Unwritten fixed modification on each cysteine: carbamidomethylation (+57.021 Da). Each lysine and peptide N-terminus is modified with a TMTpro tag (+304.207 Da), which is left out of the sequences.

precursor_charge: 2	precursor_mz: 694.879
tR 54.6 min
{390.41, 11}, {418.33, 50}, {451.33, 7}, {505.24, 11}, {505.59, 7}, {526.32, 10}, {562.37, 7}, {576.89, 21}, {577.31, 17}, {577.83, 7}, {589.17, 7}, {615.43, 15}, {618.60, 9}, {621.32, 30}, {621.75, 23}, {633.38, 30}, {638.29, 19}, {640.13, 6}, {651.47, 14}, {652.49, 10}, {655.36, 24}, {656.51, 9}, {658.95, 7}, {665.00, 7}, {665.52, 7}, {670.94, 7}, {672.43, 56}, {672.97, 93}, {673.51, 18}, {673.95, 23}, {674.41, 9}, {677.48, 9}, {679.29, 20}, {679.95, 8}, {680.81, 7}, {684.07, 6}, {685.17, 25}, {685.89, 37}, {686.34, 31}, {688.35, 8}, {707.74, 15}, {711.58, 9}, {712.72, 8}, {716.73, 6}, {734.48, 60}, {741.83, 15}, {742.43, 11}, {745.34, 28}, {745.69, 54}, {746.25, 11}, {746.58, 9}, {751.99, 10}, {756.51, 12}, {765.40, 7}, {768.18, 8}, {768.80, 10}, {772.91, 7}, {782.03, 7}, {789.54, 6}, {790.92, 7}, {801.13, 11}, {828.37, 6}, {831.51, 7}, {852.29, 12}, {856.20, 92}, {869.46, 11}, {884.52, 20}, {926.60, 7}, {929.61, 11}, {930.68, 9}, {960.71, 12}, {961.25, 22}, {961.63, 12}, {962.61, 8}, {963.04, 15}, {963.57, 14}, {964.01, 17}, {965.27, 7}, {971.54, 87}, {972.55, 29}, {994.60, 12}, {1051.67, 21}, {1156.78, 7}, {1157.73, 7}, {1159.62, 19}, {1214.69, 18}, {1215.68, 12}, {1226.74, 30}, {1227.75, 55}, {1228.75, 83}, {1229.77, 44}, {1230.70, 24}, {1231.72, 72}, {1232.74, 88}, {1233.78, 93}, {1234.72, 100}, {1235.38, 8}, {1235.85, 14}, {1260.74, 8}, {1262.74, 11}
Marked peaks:
390.41,a1
418.33,b1
505.24,b2
615.43,b3-H2O
633.38,b3
638.29,y5-NH3
655.36,y5
656.51,y5 M+1
685.89,parent-H2O(2+)
734.48,b4
756.51,y6
831.51,b5
884.52,y7
971.54,y8
972.55,y8 M+1
994.60,b6
1051.67,b7
1214.69,b8
1215.68,b8 M+1
Rank 1: LSQTPYGYR [99%]
Monoisotopic mass: 1387.7421 Da
Cleavages seen: 8 of 8
Protein: Glutaminyl-peptide cyclotransferase (QPCT, G7N9U7)
Position in protein: 110-118
Organism: Macaca mulatta
Neutral mass: 1387.743 Da
Specificity: one end was not made by the enzyme
Stretches of unproven order: none

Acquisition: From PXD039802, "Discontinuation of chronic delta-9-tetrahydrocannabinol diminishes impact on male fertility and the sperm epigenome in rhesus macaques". Organism(s): Macaca mulatta. The sample: run type: fraction series; material: seminal fluid; mixed conditions: pre-THC, moderate THC, heavy THC and post-discontinuation samples plus pooled reference. The proteins had been digested by trypsin. Recorded on Orbitrap Fusion. Fragment masses are of low resolution, good to about 0.5 m/z.